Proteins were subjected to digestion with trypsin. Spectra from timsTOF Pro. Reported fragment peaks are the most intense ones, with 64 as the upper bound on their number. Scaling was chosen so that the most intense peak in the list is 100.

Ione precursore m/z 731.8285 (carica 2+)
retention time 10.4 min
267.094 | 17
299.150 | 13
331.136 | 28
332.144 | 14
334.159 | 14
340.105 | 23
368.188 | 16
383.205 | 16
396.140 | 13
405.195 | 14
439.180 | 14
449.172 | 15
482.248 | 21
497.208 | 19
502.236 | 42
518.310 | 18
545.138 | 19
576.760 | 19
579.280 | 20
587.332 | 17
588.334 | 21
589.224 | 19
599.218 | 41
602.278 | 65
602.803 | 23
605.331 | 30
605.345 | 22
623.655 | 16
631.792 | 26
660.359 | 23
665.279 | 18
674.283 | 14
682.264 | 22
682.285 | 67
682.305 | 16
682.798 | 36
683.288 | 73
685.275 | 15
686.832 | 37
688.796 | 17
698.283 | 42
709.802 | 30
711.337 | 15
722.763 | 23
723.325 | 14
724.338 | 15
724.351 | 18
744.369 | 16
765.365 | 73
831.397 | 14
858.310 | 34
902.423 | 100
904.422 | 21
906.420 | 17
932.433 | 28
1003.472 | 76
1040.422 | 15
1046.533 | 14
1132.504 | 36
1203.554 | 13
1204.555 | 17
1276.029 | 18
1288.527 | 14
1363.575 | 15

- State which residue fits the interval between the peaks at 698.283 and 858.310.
  Spacing 160.027 -> cysteine (C) with carbamidomethylation, residue mass 160.031.

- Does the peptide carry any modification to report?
  Yes, the peptide carries carbamidomethylation on C2 and carbamidomethylation on C7.

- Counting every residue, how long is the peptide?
  The peptide is 12 residues long.

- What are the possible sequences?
  1. VC[Carbamidomethyl]AETHC[Carbamidomethyl]SMLVR 99%

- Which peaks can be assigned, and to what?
  * 331.136 = b3
* 502.236 = y8++
* 518.310 = y4
* 587.332 = y5-H2O
* 602.278 = y10++
* 605.345 = y5
* 682.305 = y11++
* 698.283 = b6
* 723.325 = p-NH3++
* 765.365 = y6
* 858.310 = b7
* 902.423 = y7
* 1003.472 = y8
* 1132.504 = y9
* 1203.554 = y10
* 1204.555 = y10 13C
* 1288.527 = b11
* 1363.575 = y11